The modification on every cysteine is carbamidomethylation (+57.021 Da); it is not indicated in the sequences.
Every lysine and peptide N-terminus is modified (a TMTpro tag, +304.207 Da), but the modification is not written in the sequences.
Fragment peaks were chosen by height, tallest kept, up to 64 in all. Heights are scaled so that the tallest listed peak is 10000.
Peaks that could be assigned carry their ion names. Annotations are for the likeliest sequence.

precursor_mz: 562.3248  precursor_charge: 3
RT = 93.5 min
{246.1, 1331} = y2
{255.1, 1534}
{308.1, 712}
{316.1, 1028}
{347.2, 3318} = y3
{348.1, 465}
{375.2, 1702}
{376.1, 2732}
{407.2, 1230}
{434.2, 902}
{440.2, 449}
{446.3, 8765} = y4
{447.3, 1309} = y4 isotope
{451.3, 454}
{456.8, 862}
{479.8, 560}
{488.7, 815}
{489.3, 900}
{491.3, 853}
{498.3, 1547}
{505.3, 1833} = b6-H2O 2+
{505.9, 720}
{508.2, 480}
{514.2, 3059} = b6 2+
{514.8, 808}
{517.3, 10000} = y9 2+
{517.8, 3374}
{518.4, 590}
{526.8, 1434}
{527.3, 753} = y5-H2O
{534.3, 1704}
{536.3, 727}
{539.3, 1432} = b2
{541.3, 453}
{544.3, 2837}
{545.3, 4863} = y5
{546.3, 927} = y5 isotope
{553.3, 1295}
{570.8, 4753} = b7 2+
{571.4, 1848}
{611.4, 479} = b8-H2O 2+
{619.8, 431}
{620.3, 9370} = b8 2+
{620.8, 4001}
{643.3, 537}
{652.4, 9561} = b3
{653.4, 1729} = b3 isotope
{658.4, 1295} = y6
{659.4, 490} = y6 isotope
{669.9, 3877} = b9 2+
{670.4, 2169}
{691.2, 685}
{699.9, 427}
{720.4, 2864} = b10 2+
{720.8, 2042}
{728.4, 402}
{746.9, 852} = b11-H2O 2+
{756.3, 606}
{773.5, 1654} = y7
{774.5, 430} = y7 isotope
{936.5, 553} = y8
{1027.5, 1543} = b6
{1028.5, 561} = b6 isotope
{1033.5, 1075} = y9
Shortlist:
  SFLPYDLVVTAR: 0.99
Modified residues: only the fixed ones
Error: +0.3 ppm
Share of listed intensity explained: 64%
Backbone bonds with an ion: 9 of 11
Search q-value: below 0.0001
From protein: Coenzyme Q-binding protein COQ10 START domain-containing protein (KY5_1321c, A0A291Q3Q8)
Position in protein: 79-90
Observed mass: 1683.953 Da

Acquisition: Species sampled: Streptomyces formicae. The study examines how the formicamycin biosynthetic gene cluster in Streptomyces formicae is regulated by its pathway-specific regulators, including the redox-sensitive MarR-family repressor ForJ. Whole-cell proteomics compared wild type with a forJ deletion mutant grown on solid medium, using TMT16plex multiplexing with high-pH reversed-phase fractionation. Enzymatic digestion was performed using trypsin. Instrument: Orbitrap Eclipse, CID. Expect fragment mass errors of up to 0.5 m/z.